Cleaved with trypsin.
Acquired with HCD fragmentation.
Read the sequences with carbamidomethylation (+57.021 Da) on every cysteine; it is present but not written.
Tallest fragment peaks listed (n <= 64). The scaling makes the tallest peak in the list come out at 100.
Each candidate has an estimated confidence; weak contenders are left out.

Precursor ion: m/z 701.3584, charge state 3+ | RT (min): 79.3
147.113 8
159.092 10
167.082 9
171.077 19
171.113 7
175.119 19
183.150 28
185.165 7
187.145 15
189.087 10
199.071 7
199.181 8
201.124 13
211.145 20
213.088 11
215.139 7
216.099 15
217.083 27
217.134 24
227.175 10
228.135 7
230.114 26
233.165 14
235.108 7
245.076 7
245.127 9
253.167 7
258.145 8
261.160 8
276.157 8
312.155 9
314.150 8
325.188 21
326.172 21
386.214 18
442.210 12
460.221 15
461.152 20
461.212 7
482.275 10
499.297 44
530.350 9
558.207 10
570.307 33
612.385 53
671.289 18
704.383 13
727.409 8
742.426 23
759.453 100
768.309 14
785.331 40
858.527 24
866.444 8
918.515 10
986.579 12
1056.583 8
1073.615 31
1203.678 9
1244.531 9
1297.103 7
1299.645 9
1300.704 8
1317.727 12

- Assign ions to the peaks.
  int(PI-CO) = 183.150, a2+ = 189.087, b2-H2O+ = 199.071, int(IL-CO) = 199.181, int(PI) = 211.145, y2-NH3+ = 213.088, int(SQ) = 216.099, b2+ = 217.083, int(PF-CO) = 217.134, int(IL) = 227.175, int(IN) = 228.135, y2+ = 230.114, int(FI-CO) = 233.165, int(FS) = 235.108, int(DE) = 245.076, int(PF) = 245.127, int(FI) = 261.160, int(PIN) = 325.188, int(DPI) = 326.172, y3+ = 386.214, int(PFSQ) = 460.221, b4+ = 461.152, y4-NH3+ = 482.275, y4+ = 499.297, b5+ = 558.207, y5+ = 612.385, b6+ = 671.289, y6-NH3+ = 742.426, y6+ = 759.453, b7-NH3+ = 768.309, b7+ = 785.331, y7+ = 858.527, y8+ = 986.579, y9-NH3+ = 1056.583, y9+ = 1073.615, b11+ = 1244.531, y11-NH3+ = 1300.704, y11+ = 1317.727

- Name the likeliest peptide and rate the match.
  - TDEDPINPFSQVFILRPN (99%)

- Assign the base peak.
  The ion y6+ accounts for m/z 759.453: the last 6 residues (FILRPN), charge 1+.

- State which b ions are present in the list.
  b2, b4, b5, b6, b7 and b11.

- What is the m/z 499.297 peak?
  At m/z 499.297 the ion is y4+, which denotes the last 4 residues (LRPN), charge 1+.